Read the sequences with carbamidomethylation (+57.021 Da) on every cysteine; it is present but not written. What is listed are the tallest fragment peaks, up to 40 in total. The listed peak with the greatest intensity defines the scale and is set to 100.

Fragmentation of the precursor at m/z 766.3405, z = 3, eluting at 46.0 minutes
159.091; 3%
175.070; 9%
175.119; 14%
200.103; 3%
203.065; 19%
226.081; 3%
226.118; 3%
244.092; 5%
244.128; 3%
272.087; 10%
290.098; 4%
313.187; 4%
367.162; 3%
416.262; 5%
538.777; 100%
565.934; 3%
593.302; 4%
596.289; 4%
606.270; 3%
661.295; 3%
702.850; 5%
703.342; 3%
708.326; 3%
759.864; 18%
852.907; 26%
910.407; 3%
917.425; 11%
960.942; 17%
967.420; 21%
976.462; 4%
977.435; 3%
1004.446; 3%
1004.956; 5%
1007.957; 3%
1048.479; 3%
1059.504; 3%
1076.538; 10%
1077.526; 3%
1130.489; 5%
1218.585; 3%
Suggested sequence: SDSSSEWNNVDPYERDQLR
Estimated confidence: secure
Other candidates: -
Elemental formula: C95H141N29O38; Calculated mass: 2295.9992 Da; Precursor mass error: +0.2 ppm; Explained intensity: 77%; Measured neutral mass: 2296.000 Da; Order not fixed by the main ion series: S1-D2, N9-V10, P12-D16, Q17-L18
Peak identities: y8(2+) = 538.777, y13(2+) = 852.907, b2 = 203.065, y12(2+) = 759.864, y15(2+) = 960.942, y1 = 175.119, y14(2+) = 917.425, y8 = 1076.538, b3-H2O = 272.087, a2 = 175.070, y11(2+) = 702.850, y16(2+) isotope = 1004.956, int(DQ) = 244.092, y3 = 416.262, y9(2+) = 596.289, b3 = 290.098, int(PYERD) = 661.295, imm(W) = 159.091, y8-NH3 = 1059.504, y16(2+) = 1004.446

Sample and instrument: The specimen is from Homo sapiens. The sample: clinical group: rheumatoid arthritis; material: CD19+ B cells; treatment: tocilizumab; time: 4 months; method: LC-MS/MS Q Exactive. How were the ions fragmented? By HCD.